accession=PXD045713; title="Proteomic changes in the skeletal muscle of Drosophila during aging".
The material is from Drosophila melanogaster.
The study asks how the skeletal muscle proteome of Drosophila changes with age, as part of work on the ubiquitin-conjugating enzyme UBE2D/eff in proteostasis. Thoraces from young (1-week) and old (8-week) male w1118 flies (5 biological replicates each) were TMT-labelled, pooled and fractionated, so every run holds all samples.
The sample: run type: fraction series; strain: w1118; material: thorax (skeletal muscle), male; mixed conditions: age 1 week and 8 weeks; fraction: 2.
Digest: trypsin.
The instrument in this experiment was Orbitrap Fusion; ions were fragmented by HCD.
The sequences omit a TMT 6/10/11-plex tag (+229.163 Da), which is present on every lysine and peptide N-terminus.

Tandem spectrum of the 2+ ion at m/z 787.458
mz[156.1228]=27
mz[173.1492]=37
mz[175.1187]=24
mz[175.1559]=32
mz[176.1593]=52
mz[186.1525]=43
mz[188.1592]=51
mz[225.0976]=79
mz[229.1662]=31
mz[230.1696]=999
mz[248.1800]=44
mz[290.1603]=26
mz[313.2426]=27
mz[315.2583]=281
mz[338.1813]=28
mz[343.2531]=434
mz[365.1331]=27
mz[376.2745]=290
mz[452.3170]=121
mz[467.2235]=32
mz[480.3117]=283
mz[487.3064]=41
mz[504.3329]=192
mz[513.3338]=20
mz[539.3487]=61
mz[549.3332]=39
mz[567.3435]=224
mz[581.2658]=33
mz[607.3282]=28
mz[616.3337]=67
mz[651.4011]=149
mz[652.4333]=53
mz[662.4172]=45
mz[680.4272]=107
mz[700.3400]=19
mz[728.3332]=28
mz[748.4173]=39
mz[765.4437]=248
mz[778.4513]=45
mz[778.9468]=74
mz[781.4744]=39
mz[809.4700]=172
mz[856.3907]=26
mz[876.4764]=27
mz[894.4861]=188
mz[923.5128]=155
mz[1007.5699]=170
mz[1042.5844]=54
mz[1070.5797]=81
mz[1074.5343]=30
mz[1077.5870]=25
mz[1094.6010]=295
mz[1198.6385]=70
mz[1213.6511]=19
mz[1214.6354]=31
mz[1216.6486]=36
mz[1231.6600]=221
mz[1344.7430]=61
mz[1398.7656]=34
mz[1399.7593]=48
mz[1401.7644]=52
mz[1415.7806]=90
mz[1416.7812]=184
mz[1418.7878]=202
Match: LHSLENFQK
Posterior probability: 99%
PTMs: only the fixed ones; Matched intensity: 81%; Cleavages seen: 8 of 8; Measured neutral mass: 1572.901 Da
Peak labels:
* 376.2745 = y1
* 504.3329 = y2
* 651.4011 = y3
* 765.4437 = y4
* 894.4861 = y5
* 1007.5699 = y6
* 1094.6010 = y7
* 1231.6600 = y8
* 616.3337 = y8²⁺
* 343.2531 = b1
* 480.3117 = b2
* 567.3435 = b3
* 680.4272 = b4
* 809.4700 = b5
* 923.5128 = b6
* 1070.5797 = b7
* 1198.6385 = b8
* 487.3064 = y2-NH3
* 748.4173 = y4-NH3
* 876.4764 = y5-H2O
* 1213.6511 = y8-H2O
* 1214.6354 = y8-NH3
* 607.3282 = y8-H2O²⁺
* 549.3332 = b3-H2O
* 662.4172 = b4-H2O
* 315.2583 = a1
* 452.3170 = a2
* 539.3487 = a3
* 652.4333 = a4
* 781.4744 = a5
* 1042.5844 = a7
* 778.4513 = p-H2O²⁺
* 778.9468 = p-NH3²⁺
* 225.0976 = internal-HS
* 338.1813 = internal-HSL
* 467.2235 = internal-HSLE
* 230.1696 = cleaved tag